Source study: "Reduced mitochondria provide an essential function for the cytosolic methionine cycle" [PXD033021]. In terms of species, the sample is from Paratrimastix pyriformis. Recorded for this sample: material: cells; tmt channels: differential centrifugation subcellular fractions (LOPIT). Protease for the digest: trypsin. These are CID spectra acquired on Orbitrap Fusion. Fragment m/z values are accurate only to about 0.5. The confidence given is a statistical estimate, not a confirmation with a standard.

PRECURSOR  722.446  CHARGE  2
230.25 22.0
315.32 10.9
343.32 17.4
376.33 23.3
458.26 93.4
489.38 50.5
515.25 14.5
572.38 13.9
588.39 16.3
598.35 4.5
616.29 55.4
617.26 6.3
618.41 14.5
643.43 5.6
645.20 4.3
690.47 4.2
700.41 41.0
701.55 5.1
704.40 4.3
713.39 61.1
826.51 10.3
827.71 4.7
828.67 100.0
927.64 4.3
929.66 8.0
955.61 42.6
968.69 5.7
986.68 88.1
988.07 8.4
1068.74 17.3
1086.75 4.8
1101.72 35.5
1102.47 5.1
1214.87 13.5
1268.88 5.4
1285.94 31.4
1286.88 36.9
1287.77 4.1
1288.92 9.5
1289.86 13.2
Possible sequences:
* [+229.1629]-IDGTPLELK[+229.1629] [0.99]
Modifications: a TMT 6/10/11-plex tag on the N-terminus and a TMT 6/10/11-plex tag on K9 | Elemental formula: C60[13C]8H116N12[15N]2O19 | Calculated mass: 1442.8750 Da | Backbone bonds with an ion: 7 of 8 | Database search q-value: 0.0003 | From protein: ATP-binding cassette sub-family A member 1 (PAPYR_655, A0ABQ8UU58) | Location: 666-674 | Protein's organism: Paratrimastix pyriformis | Observed mass: 1442.877 Da | Residues whose order the peaks leave open: P5-L6
Fragment annotation:
230.25 22.0 = ?
315.32 10.9 = a1
343.32 17.4 = b1
376.33 23.3 = y1
458.26 93.4 = b2
489.38 50.5 = y2
515.25 14.5 = b3
572.38 13.9 = ?
588.39 16.3 = a4
598.35 4.5 = b4-18
616.29 55.4 = b4
617.26 6.3 = b4+i
618.41 14.5 = y3
643.43 5.6 = ?
645.20 4.3 = ?
690.47 4.2 = ?
700.41 41.0 = ?
701.55 5.1 = ?
704.40 4.3 = ?
713.39 61.1 = ?
826.51 10.3 = b6
827.71 4.7 = b6+i
828.67 100.0 = y5
927.64 4.3 = a7
929.66 8.0 = y6
955.61 42.6 = b7
968.69 5.7 = y7-18
986.68 88.1 = y7
988.07 8.4 = ?
1068.74 17.3 = b8
1086.75 4.8 = ?
1101.72 35.5 = y8
1102.47 5.1 = ?
1214.87 13.5 = ?
1268.88 5.4 = ?
1285.94 31.4 = ?
1286.88 36.9 = ?
1287.77 4.1 = ?
1288.92 9.5 = ?
1289.86 13.2 = ?